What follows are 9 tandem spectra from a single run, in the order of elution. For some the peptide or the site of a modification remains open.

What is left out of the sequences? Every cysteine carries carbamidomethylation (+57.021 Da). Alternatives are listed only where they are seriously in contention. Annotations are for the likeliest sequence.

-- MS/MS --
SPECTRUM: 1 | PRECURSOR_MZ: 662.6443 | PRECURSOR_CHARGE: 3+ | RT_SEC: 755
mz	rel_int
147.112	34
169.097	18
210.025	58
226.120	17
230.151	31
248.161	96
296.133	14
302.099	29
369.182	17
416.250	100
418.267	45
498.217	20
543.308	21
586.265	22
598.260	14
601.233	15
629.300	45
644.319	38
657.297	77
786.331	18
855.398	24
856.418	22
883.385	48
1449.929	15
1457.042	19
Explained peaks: y1 +K 147.11; y2 +T 248.16; y4 +PA 416.25; b5 586.27; b6 +A 657.30; b8 +PE 883.39; y2-H2O 230.15; b11-H2O++ 598.26; a6 629.30; a8 855.40; internal AP 169.10
Peptide call: GREENAPESKDNQDPATK
ID confidence: 0.90
Theoretical neutral mass: 1984.9086 Da
Cleavages seen: 6 of 17
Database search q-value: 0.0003
Residues the ladder does not order: G1-N5, P7-E8, S9-D14, P15-A16

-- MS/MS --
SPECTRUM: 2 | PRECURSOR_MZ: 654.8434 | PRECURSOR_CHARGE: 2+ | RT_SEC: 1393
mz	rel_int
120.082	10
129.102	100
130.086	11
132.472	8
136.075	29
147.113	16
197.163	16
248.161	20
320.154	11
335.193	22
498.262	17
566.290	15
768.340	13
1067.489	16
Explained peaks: y1 +K 147.11; y2 +T 248.16; y5 +GNF 566.29; y7 +SD 768.34; y10 +ALD 1067.49; y1-H2O 129.10; y1-NH3 130.09; imm F 120.08
Peptide call: KIALDSDGNFTK
ID confidence: 0.90
Theoretical neutral mass: 1307.6721 Da
Cleavages seen: 5 of 11
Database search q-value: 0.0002
Residues the ladder does not order: K1-I2, A3-D5, S6-D7, G8-F10

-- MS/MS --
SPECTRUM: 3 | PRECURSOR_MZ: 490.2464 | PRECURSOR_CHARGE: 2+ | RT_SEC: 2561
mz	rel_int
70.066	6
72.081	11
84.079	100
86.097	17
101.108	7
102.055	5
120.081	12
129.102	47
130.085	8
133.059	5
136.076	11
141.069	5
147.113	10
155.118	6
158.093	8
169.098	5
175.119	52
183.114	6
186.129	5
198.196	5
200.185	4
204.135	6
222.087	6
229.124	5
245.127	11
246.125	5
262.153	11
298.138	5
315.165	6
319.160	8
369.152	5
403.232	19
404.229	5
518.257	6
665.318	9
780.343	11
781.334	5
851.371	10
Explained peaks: y1 +R 175.12; y3 +ID 403.23; y4 +D 518.26; y5 +F 665.32; y6 +D 780.34; b3 +KAD 315.17; y1-NH3 158.09; b2-NH3 183.11; b3-NH3 298.14; a1 101.11; imm L/I 86.10; imm F 120.08
Peptide call: KADFDIDR
ID confidence: 0.99
Theoretical neutral mass: 978.4771 Da
Cleavages seen: 5 of 7
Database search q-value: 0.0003
Residues the ladder does not order: K1-A2, I6-D7

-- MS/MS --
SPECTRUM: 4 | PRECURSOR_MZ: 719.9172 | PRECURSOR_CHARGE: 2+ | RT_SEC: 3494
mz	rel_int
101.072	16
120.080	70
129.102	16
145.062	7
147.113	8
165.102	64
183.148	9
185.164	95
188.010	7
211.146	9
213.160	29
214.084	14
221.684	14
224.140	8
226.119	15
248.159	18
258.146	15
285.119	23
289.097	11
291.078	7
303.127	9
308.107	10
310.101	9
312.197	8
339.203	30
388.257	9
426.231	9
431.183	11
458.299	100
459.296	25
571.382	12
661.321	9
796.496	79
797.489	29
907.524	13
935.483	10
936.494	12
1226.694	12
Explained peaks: y1 +K 147.11; y2 +T 248.16; y4 +PI 458.30; y5 +L 571.38; y7 +PQ 796.50; y12 1226.69; b2 +VI 213.16; y1-H2O 129.10; y8-NH3 907.52; b4-H2O 339.20; b5-H2O 426.23; a2 185.16; internal SG 145.06; internal LP-CO 183.15; internal LP 211.15; internal QP 226.12; internal ISG 258.15; imm Q 101.07
Peptide call: VISGSAQPQLPITK
ID confidence: 0.90
Theoretical neutral mass: 1437.8191 Da
Cleavages seen: 6 of 13
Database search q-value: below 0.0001
Residues the ladder does not order: V1-I2, S3-Q7, P8-Q9, P11-I12

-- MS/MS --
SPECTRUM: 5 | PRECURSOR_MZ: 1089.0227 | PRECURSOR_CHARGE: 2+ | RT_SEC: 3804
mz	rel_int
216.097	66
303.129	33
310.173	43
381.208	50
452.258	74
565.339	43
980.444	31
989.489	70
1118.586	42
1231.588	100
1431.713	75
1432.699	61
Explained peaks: y2 +YK 310.17; y3 +A 381.21; y4 +A 452.26; y5 +L 565.34; y9 989.49; y11 +NQ 1231.59; y13 +TV 1431.71; b3 +SSQ 303.13; internal SQ 216.10
Peptide call: SSQNTDLTVNQSSSYLAAYK
ID confidence: 0.90
Theoretical neutral mass: 2176.0284 Da
Cleavages seen: 8 of 19
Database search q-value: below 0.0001
Residues the ladder does not order: S1-Q3, N4-L7, T8-V9, N10-Q11, S12-Y15, Y19-K20

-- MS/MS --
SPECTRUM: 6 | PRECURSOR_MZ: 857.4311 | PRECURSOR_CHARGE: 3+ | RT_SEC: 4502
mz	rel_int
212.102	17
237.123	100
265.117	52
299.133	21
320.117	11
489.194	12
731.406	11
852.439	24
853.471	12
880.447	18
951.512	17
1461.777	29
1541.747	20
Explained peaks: y7 852.44; y8 +V 951.51; y13 1461.78; y13++ 731.41; b2 +TY 265.12; a2 237.12; internal NP 212.10; internal PNS 299.13
Peptide call: TYLGFDNPNSPSVVQVGLKEYDK
ID confidence: 0.60

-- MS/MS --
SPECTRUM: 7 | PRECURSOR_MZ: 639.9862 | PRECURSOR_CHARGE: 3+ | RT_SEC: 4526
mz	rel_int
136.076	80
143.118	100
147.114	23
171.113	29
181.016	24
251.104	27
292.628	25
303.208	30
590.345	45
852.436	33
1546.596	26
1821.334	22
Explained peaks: y1 +K 147.11; y3 +GV 303.21; y6 +STV 590.35; y8 +DF 852.44; b2 +GL 171.11; a2 143.12; imm Y 136.08
Peptide call: GLADYLSGTSTDFSTVGVK
ID confidence: 0.90
Theoretical neutral mass: 1916.9367 Da
Cleavages seen: 5 of 18
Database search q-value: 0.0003
Residues the ladder does not order: G1-L2, A3-T11, D12-F13, S14-V16, G17-V18

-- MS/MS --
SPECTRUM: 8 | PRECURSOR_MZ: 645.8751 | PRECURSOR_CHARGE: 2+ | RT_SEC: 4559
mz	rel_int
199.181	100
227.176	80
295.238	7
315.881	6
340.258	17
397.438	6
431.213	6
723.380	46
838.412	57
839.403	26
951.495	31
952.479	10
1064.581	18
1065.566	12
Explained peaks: y7 723.38; y8 +D 838.41; y9 +I 951.50; y10 +L 1064.58; b2 +LL 227.18; b3 +L 340.26; a2 199.18
Peptide call: LLLIDGSSVAFR
ID confidence: 0.90
Theoretical neutral mass: 1289.7343 Da
Cleavages seen: 4 of 11
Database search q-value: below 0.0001
Residues the ladder does not order: G6-R12

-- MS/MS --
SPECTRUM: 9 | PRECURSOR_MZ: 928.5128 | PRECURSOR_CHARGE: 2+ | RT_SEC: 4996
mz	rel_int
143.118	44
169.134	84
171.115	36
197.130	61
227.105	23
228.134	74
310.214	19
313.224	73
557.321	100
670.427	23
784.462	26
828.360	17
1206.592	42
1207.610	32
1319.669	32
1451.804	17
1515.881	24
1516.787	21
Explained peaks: y5 557.32; y7 +NL 784.46; y11 1206.59; y12 +L 1319.67; b2 +LG 171.12; b3 +G 228.13; y3-H2O 313.22; a2 143.12; internal PV-CO 169.13; internal PV 197.13; internal IPV 310.21
Peptide call: LGGIPVLGSYDNLPELAK
ID confidence: 0.90
Theoretical neutral mass: 1855.0091 Da
Cleavages seen: 6 of 17
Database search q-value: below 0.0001
Residues the ladder does not order: L1-G2, I4-V6, G8-D11, N12-L13, P14-K18

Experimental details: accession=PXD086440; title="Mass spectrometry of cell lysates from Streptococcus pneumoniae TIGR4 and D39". The study's record names Streptococcus pneumoniae TIGR4 and Streptococcus pneumoniae D39. Sample conditions: strain: TIGR4; genotype: wild type; material: cell lysate; extract: size-exclusion fractions 4-5, >10 kDa, SDS-PAGE band. Protein digestion was performed with trypsin. Instrument of acquisition: Q Exactive HF.